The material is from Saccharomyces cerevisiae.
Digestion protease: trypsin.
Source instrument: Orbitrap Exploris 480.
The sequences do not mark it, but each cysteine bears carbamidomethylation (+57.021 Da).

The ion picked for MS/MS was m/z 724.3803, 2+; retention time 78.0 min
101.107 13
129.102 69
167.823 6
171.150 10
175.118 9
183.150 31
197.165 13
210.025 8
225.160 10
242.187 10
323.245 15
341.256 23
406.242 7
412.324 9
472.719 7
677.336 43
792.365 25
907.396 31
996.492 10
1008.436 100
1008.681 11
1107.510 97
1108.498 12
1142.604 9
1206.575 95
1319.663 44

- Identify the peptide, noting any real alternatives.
  KLVVTDDGTAWSR, 99%

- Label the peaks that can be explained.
  a1 at 101.107, y1 at 175.118, b2-NH3 at 225.160, b2 at 242.187, b3-H2O at 323.245, b3 at 341.256, y6 at 677.336, y7 at 792.365, y8 at 907.396, y9 at 1008.436, y10 at 1107.510, y11 at 1206.575, y12 at 1319.663

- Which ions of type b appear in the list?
  b2 and b3.

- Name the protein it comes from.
  MICOS complex subunit MIC12 (MIC12, P38341), residues 67 to 79.